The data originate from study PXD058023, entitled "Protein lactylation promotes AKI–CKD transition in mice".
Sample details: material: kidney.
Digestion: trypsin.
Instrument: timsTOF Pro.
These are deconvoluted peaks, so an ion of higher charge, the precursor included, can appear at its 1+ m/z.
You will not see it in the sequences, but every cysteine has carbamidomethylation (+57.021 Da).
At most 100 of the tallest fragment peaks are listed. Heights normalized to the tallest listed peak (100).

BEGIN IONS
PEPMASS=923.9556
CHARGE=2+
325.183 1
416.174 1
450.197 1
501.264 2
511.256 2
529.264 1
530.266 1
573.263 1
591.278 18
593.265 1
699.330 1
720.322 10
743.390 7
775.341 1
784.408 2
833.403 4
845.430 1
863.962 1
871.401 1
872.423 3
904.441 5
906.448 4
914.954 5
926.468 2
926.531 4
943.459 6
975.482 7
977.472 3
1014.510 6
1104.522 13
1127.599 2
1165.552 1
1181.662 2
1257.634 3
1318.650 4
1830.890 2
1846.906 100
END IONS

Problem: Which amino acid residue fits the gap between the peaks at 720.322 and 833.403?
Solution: Gap of 113.081 observed, consistent with residue mass 113.084 for leucine or isoleucine (L/I).

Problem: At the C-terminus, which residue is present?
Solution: Lysine, symbol K.

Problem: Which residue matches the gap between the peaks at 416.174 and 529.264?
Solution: The gap is 113.090, which matches leucine or isoleucine (L/I), residue mass 113.084.

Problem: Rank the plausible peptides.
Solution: TGQELK[hydroxyisobutyryl]EAALEPSMEK - 0.90

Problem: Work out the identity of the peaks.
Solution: b4+ = 416.17; a5+ = 501.26; b5-H2O+ = 511.26; b5+ = 529.26; y5-H2O+ = 573.26; y5+ = 591.28; y6+ = 720.32; b6+ = 743.39; y7+ = 833.40; b7+ = 872.42; y8+ = 904.44; parent-H2O++ = 914.95; b8+ = 943.46; y9+ = 975.48; b9+ = 1014.51; y10+ = 1104.52; b10+ = 1127.60; y11+ = 1318.65; parent+ = 1846.91

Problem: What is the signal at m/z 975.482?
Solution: m/z 975.482 is labelled y9+, which refers to the last 9 residues (AALEPSMEK), charge 1+.

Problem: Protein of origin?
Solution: Growth hormone-inducible transmembrane protein (Ghitm, Q91VC9), residues 59 to 74.

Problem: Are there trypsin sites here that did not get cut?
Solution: No, none.